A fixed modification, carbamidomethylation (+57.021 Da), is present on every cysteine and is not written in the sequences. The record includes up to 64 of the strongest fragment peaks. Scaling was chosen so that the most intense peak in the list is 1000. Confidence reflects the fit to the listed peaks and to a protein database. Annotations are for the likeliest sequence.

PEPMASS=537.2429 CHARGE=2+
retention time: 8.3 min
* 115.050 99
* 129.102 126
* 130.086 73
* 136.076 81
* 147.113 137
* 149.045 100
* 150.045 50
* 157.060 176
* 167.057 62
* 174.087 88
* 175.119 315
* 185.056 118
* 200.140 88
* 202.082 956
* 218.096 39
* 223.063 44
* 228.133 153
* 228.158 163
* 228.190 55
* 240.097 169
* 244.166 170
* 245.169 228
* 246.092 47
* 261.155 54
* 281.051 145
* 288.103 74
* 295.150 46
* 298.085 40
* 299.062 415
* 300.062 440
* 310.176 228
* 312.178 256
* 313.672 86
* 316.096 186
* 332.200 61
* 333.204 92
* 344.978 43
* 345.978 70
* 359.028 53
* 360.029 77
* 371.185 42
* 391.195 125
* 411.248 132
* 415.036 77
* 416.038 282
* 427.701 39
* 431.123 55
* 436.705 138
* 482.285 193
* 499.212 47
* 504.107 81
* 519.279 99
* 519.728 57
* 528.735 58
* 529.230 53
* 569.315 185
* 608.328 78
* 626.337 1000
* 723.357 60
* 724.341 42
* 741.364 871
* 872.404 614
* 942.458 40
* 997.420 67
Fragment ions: 175.12 (y1 +R); 312.18 (y2 +H); 411.25 (y3 +V); 482.29 (y4 +A); 569.32 (y5 +S); 626.34 (y6 +G); 313.67 (y6^2); 741.36 (y7 +D); 371.19 (y7^2); 872.40 (y8 +M); 436.71 (y8^2); 202.08 (b2 +SN); 295.15 (y2-17); 608.33 (y6-18); 723.36 (y7-18); 724.34 (y7-17); 427.70 (y8-18^2); 185.06 (b2-17); 316.10 (b3-17); 431.12 (b4-17); 174.09 (a2); 528.74 (prec-17^2); 218.10 (int NM-28); 246.09 (int NM)
Assignment: SNMDGSAVHR 99%
Modified residues: none
Molecular formula: C41H68N16O16S
Error: -0.7 ppm
Intensity explained: 55%
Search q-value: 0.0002
Protein match: Sortilin-related receptor (SORL1, A0A3Q2H916)
Position in protein: 902-911
Measured neutral mass: 1072.471 Da
Order not shown by the fragments: S1-N2

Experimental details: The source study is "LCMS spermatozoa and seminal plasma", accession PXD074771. The analysed material came from Equus caballus. Proteolysis: trypsin. Spectra were acquired by HCD fragmentation; the instrument was Q Exactive HF.